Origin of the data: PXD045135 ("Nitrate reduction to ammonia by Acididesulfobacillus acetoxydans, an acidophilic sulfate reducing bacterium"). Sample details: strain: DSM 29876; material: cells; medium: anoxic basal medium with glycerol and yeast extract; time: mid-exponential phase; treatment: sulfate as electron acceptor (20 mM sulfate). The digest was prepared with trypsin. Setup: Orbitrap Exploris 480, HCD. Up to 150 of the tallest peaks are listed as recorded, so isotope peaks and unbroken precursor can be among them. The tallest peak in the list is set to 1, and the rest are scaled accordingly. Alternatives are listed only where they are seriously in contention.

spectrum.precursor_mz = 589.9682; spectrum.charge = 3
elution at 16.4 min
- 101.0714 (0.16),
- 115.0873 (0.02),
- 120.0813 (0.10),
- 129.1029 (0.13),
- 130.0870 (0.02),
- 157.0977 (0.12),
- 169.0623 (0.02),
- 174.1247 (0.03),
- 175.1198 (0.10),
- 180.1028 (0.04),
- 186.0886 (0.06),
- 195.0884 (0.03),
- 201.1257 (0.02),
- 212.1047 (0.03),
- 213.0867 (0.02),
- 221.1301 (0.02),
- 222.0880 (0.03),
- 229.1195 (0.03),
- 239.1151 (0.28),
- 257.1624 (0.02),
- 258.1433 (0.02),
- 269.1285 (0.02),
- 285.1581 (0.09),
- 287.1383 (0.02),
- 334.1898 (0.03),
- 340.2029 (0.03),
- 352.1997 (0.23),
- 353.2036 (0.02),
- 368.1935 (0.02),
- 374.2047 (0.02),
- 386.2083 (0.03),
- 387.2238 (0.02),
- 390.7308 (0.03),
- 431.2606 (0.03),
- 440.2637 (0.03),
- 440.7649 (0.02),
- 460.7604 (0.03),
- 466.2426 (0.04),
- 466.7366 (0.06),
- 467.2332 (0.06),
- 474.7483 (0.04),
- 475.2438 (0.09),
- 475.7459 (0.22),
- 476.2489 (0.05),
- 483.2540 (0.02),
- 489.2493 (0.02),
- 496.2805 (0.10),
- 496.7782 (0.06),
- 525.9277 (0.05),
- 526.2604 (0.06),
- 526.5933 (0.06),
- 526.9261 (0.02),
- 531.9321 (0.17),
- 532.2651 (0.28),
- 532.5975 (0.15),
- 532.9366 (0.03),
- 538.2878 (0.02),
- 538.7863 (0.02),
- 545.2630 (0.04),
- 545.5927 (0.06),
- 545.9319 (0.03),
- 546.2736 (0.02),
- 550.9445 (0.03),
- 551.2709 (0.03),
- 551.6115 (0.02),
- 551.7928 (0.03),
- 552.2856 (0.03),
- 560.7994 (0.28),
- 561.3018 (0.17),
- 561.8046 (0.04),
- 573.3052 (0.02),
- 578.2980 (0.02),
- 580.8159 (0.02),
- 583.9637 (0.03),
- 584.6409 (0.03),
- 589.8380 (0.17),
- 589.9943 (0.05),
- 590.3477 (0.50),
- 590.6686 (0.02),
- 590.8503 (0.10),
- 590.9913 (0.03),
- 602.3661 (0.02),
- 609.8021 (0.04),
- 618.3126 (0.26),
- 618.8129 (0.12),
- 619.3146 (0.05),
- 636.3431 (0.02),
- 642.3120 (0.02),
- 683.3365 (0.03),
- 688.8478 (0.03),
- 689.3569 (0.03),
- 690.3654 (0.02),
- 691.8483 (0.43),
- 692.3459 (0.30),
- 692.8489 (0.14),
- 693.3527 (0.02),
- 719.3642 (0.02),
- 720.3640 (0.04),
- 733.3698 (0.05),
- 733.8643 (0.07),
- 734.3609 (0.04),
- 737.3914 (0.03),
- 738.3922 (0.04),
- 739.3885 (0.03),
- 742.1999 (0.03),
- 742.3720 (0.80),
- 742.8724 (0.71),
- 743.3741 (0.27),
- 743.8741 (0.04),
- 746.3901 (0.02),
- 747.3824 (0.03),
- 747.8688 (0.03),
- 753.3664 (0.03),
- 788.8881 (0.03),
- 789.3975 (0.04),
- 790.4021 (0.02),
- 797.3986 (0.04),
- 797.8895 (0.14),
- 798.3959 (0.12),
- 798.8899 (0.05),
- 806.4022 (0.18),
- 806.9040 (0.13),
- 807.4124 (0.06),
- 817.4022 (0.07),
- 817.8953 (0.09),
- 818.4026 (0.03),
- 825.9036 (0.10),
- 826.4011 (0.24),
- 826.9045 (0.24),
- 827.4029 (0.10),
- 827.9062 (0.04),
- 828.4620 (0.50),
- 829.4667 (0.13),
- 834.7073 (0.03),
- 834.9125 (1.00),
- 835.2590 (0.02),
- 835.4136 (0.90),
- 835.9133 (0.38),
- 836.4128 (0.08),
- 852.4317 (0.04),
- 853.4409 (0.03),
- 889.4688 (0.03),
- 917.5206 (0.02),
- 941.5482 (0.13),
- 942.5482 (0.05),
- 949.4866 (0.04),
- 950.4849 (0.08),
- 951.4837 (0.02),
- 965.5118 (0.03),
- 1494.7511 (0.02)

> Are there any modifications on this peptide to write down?
None to report.

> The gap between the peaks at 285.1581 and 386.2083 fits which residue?
A residue mass of 101.0477, that of threonine (T), matches the observed gap of 101.0502.

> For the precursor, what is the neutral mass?
It is 1766.883 Da, since (m/z − 1.00728) × 3 gives that value.

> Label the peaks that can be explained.
101.0714 immonium Q | 120.0813 immonium F | 129.1029 a(2) | 157.0977 b(2) | 175.1198 y(1) | 186.0886 int(GQ) | 257.1624 a(3) | 285.1581 b(3) | 287.1383 y(2)-NH3 | 368.1935 b(4)-H2O | 386.2083 b(4) | 387.2238 y(6) 2+ | 460.7604 y(7) 2+ | 496.2805 y(8) 2+ | 496.7782 y(8) 2+ isotope | 551.7928 y(9)-H2O 2+ | 552.2856 y(9)-NH3 2+ | 560.7994 y(9) 2+ | 561.3018 y(9) 2+ isotope | 561.8046 y(9) 2+ 2nd isotope | 583.9637 parent-H2O 3+ | 609.8021 y(10)-NH3 2+ | 618.3126 y(10) 2+ | 618.8129 y(10) 2+ isotope | 619.3146 y(10) 2+ 2nd isotope | 683.3365 y(11)-NH3 2+ | 691.8483 y(11) 2+ | 692.3459 y(11) 2+ isotope | 692.8489 y(11) 2+ 2nd isotope | 693.3527 y(11) 2+ 3rd isotope | 733.3698 y(12)-H2O 2+ | 733.8643 y(12)-NH3 2+ | 734.3609 y(12)-NH3 2+ isotope | 742.3720 y(12) 2+ | 742.8724 y(12) 2+ isotope | 743.3741 y(12) 2+ 2nd isotope | 743.8741 y(12) 2+ 3rd isotope | 797.3986 b(14) 2+ | 797.8895 y(13)-NH3 2+ | 798.3959 y(13)-NH3 2+ isotope | 806.4022 y(13) 2+ | 806.9040 y(13) 2+ isotope | 807.4124 y(13) 2+ 2nd isotope | 825.9036 y(14)-H2O 2+ | 826.4011 y(14)-NH3 2+ | 826.9045 y(14)-NH3 2+ isotope | 827.4029 y(14)-NH3 2+ 2nd isotope | 827.9062 y(14)-NH3 2+ 3rd isotope | 834.9125 y(14) 2+ | 835.4136 y(14) 2+ isotope | 835.9133 y(14) 2+ 2nd isotope | 836.4128 y(14) 2+ 3rd isotope

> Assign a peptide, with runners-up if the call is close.
VGQTFDEAFRNAKER, 99%
Likely interfering peptide: THLPEGVLTGR (2+), giving 239.1151 b(2) | 352.1997 b(3) | 578.2980 b(5) | 602.3661 y(6) | 828.4620 y(8) | 941.5482 y(9)